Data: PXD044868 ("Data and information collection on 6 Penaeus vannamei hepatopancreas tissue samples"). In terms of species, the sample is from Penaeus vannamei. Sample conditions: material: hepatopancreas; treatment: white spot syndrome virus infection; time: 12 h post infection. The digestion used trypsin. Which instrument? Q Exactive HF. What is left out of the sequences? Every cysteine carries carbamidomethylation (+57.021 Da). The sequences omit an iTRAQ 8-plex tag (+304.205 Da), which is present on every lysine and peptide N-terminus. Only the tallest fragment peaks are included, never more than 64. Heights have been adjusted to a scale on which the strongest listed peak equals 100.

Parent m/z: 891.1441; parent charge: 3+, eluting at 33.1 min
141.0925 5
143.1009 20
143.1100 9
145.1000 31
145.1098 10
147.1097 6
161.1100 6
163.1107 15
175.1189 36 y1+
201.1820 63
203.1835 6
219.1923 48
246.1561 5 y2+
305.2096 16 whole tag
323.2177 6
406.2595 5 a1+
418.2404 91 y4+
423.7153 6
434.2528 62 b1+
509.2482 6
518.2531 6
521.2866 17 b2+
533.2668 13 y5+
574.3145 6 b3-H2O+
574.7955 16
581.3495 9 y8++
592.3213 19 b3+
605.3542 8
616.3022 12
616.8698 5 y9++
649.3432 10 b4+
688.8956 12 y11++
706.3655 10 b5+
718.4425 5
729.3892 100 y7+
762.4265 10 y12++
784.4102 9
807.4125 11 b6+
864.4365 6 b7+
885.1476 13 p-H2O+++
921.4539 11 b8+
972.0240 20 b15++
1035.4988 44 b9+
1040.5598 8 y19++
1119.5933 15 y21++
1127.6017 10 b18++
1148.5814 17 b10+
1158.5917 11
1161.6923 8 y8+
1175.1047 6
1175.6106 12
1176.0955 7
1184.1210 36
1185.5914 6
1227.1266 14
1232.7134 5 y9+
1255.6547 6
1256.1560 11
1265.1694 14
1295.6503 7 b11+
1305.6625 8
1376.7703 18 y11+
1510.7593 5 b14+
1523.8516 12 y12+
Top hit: ESAGGTGGNIFGSAKPVDTAAR - 0.99
PTMs: only the fixed ones
Molecular formula: C100[13C]14H187N33[15N]2O38
Mass error: -3.1 ppm
Backbone bonds with an ion: 18 of 21
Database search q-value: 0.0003
Protein: RRM domain-containing protein (C7M84_015989, A0A423SPB5)
Position in protein: 494-515
Species: Penaeus vannamei
Order taken from the database: G12-S13, P16-V17, T19-A20